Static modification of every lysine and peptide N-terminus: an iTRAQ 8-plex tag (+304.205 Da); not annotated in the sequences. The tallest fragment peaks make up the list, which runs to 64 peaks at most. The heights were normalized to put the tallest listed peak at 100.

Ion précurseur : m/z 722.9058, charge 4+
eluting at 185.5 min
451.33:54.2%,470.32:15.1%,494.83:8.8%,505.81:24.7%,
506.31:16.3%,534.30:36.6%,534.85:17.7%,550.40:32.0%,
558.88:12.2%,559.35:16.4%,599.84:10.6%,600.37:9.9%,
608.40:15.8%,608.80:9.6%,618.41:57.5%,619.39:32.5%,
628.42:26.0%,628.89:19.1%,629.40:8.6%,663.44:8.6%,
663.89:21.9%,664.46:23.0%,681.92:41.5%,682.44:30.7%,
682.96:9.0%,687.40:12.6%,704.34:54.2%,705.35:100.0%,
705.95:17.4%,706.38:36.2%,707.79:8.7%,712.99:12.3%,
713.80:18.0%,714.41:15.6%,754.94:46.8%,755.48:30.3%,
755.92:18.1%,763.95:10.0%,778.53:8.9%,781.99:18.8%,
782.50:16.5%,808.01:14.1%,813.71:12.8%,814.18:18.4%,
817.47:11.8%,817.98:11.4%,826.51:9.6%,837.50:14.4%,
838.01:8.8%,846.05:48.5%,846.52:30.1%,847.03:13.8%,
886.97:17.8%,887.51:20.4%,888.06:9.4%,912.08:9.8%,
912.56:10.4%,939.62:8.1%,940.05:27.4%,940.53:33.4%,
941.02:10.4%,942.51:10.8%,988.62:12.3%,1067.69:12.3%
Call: FLFGGLAGMGATVFVQPLDLVK
Probability correct: 99%
Chemical formula: C123[13C]14H218N30[15N]2O33S | Monoisotopic mass: 2887.6495 Da | Share of listed intensity explained: 17% | Cleavages seen: 10 of 21 | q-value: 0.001 | Protein match: Mitochondrial 2-oxoglutarate/malate carrier protein (Slc25a11, Q9CR62) | Protein's organism: Mus musculus | Order taken from the database: F1-G5, A11-Q16, P17-L18, D19-L20
Peak annotations: 451.33 y1 | 550.40 y2 | 778.53 y4 | 817.98 y12++ | 826.51 b5 | 846.05 y13++ | 939.62 b6 | 940.53 y15++ | 988.62 y6 | 1067.69 b8

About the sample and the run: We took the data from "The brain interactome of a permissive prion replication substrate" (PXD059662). The specimen is from Mus musculus. Recorded for this sample: material: brain; treatment: in vivo formaldehyde crosslinking (transcardiac perfusion); extract: anti-PrP immunoprecipitation eluate (HuM-D18 Fab), tryptic peptides. Digestion enzyme: trypsin. The instrument was Orbitrap Fusion, and the fragmentation method was CID. Fragment m/z values are accurate only to about 0.5.